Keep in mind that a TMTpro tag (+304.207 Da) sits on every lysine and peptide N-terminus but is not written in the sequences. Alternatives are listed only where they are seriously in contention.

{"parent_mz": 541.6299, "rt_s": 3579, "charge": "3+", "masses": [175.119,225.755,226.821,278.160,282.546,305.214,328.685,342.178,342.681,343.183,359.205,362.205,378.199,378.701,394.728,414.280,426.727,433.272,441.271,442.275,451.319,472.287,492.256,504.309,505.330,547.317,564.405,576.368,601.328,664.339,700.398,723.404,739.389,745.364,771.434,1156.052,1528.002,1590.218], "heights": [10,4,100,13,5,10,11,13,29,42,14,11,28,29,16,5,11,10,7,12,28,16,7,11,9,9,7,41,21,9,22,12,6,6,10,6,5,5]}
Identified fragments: 175.119 = y1, 305.214 = tag ion, 342.178 = y3-NH3, 359.205 = y3, 472.287 = y4, 505.330 = b2, 576.368 = b3, 601.328 = y5, 700.398 = y6, 723.404 = b4, 771.434 = y7
Match: LSAM(+15.99)EAVEIPSR [very strong, 99%]
Mass error: +0.5 ppm; Explained intensity: 29%; Bonds covered: 9 of 11; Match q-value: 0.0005; Protein: Dipeptidyl anminopeptidase (Bd2519, Q6MK90); Position in protein: 378-389; Measured neutral mass: 1621.868 Da; Residues whose order the peaks leave open: L1-S2, P10-S11

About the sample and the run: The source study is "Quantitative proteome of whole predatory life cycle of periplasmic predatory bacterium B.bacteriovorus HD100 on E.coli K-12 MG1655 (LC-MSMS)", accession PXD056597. The analysed material came from Bdellovibrio bacteriovorus HD100. Conditions of this sample: strain: HD100 and K-12 MG1655; material: cell pellet; genotype: wild type; medium: Ca/HEPES buffer. Proteins were subjected to digestion with trypsin. The mass spectrometer was Orbitrap Fusion Lumos.